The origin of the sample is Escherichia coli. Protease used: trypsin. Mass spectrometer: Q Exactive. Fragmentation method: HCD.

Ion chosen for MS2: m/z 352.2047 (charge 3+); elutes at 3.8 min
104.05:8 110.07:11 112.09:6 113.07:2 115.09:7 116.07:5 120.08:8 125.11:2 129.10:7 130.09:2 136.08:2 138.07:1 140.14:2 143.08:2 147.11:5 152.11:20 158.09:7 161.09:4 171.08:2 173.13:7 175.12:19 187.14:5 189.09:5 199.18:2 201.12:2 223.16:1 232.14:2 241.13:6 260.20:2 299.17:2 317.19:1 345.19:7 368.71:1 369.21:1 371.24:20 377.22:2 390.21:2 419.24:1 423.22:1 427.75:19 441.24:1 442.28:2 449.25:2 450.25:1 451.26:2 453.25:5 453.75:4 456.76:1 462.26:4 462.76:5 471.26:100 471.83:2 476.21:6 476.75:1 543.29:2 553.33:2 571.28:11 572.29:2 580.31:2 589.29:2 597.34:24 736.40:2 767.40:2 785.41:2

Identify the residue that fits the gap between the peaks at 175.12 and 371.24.
For a gap of 196.12, the match is lysine (K) with crotonylation, with residue mass 196.12.

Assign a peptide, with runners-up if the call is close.
LSTRPEK[Crotonyl]R - high

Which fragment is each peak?
y7++ 471.26; y4+ 597.34; y2+ 371.24; y6++ 427.75; y1+ 175.12; internal STR 345.19; y1-NH3+ 158.09; a2+ 173.13; R-NH3 immonium 112.09; internal ST 189.09; y7-H2O++ iso1 462.76; y7-H2O++ 462.26; internal ST-CO 161.09; y4++ 299.17; internal ST-H2O 171.08; y4-NH3+ 580.31; y5++ 377.22; b2+ 201.12; internal PEK[Crotonyl] 423.22; y5-NH3++ 368.71